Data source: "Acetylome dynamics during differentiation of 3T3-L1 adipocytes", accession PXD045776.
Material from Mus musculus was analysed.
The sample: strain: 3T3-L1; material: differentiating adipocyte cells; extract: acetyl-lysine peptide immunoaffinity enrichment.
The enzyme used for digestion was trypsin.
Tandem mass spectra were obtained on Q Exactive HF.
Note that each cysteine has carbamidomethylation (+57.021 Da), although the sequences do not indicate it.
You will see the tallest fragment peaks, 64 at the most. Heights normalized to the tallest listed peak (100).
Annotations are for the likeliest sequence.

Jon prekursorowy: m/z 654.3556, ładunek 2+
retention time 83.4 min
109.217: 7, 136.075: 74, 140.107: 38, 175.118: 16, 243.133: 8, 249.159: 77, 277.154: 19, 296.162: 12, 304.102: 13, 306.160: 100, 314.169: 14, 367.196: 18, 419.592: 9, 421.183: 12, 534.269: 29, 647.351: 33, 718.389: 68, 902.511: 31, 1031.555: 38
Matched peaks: y1 (175.12) | y2 (306.16) | y3 (421.18) | y4 (534.27) | y5 (647.35) | y6 (718.39) | y7 (902.51) | y8 (1031.56) | b2 (277.15) | a2 (249.16) | int. LE (243.13) | int. EK(+56.03)-H2O (296.16) | int. EK(+56.03) (314.17) | imm(Y) (136.08)
First choice: YLEK(+56.03)ALLDMR 0.90
PTMs: propionylation on K4 | Chemical formula: C59H98N14O17S | Matched intensity: 86% | Termini: one end was not made by the enzyme